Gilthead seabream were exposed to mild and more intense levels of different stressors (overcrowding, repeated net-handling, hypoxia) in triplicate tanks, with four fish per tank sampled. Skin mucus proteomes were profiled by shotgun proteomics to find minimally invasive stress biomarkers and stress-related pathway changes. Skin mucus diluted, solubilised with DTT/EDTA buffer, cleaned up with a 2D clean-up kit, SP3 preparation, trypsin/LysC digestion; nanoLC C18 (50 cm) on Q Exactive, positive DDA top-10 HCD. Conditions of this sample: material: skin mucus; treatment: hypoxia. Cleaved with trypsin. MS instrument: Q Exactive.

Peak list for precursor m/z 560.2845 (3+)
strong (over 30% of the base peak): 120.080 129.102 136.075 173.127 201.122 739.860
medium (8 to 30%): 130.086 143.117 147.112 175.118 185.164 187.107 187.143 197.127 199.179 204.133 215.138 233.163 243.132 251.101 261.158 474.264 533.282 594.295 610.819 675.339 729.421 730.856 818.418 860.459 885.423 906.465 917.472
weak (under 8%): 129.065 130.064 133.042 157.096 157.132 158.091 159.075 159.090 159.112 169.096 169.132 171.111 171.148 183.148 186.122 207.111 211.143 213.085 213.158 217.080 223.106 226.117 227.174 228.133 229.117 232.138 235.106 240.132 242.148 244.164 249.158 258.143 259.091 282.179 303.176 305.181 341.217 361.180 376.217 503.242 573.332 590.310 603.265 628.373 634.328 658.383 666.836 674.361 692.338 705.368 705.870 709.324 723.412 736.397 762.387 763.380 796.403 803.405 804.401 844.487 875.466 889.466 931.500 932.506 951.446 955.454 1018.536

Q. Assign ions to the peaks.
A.
Y immonium	136.08
y1-NH3	158.09
a2	173.13
y1	175.12
b2	201.12
y2	232.14
y3	303.18
y5	594.30
y10(2+)	610.82
y11(2+)	675.34
y6	709.32
y12-H2O(2+)	730.86
y12(2+)	739.86
y13(2+)	796.40
y8	951.45

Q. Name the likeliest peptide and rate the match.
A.
  SLEELRLEDYQAGR (prob. 0.99)

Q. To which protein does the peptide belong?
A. Nuclear pore complex protein Nup98-Nup96 (NUP98, A0A671V005), residues 202 to 215.